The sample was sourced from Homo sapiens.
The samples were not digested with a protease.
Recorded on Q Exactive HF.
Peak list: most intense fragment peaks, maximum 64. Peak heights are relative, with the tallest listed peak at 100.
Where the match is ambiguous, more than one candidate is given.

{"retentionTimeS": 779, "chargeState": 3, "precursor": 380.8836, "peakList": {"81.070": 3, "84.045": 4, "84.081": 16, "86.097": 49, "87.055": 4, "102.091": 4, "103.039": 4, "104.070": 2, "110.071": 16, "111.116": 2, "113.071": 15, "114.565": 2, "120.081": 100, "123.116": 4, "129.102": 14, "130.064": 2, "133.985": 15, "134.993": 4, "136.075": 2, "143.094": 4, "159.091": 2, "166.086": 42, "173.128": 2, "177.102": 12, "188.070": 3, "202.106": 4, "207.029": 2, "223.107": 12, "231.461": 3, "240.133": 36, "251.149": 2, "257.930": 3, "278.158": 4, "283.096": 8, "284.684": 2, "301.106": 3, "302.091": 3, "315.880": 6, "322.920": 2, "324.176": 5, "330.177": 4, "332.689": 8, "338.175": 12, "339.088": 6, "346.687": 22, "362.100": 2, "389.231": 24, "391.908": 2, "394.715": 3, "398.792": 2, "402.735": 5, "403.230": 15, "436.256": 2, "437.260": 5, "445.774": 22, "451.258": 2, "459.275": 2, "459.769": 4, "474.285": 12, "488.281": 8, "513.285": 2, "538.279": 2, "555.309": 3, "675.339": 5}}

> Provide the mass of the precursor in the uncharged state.
1139.629 Da [(m/z − 1.00728) × 3].

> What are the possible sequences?
NQRRHLLGF [good, 95%]

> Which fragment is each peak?
120.08 imm. F, 86.10 imm. L/I, 166.09 y1, 346.69 b5 2+, 110.07 imm. H, 403.23 b6 2+, 223.11 y2, 338.18 b5-NH3 2+, 488.28 b8 2+, 675.34 b5-NH3, 84.05 imm. Q-NH3, 459.77 b7 2+, 278.16 b4 2+, 87.06 a1, 555.31 b4, 394.72 b6-NH3 2+, 538.28 b4-NH3, 451.26 b7-NH3 2+, 251.15 int(HL)

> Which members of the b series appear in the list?
b4, b5, b6, b7 and b8.